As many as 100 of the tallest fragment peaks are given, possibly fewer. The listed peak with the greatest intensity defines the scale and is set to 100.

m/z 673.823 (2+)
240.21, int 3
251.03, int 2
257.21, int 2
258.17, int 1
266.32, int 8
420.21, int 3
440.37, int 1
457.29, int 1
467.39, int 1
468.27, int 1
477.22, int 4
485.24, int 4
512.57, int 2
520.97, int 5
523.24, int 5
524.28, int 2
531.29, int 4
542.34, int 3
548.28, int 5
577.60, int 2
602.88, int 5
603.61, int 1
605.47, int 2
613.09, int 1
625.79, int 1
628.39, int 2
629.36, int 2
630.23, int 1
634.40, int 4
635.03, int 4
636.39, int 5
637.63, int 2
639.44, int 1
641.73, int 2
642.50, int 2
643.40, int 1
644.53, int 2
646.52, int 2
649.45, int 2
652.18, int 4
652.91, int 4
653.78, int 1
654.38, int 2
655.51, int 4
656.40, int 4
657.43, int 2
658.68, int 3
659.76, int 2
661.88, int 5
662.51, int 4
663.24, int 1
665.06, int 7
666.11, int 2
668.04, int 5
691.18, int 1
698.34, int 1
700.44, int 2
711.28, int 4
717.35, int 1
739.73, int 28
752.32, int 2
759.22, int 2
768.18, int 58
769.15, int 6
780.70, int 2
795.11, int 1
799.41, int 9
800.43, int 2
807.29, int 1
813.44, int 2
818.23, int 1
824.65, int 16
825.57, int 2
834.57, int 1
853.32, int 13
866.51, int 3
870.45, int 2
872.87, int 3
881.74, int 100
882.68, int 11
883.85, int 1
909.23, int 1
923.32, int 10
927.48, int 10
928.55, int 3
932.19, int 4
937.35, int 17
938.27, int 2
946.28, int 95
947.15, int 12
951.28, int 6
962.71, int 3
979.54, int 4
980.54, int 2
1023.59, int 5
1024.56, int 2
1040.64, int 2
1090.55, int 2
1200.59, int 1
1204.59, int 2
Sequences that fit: {"(carb)-VNYGAYINDFK": "40%", "none of these": "60%"}
Annotation: 240.21 is b2-NH3, 420.21 is b3, 477.22 is b4, 523.24 is y4, 524.28 is y4 M+1, 531.29 is b5-NH3, 548.28 is b5, 602.88 is y10++, 636.39 is y5, 711.28 is b6, 799.41 is y6, 800.43 is y6 M+1, 870.45 is y7, 927.48 is y8, 928.55 is y8 M+1, 1090.55 is y9

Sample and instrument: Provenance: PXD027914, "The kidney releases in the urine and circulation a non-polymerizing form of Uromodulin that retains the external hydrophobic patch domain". Material from Homo sapiens was analysed. Experimental condition: method: Orbitrap Fusion Lumos, trypsin digest, CID. Protease for the digest: trypsin. How were the ions fragmented? By CID. The fragment scans are low resolution (about ±0.5 m/z).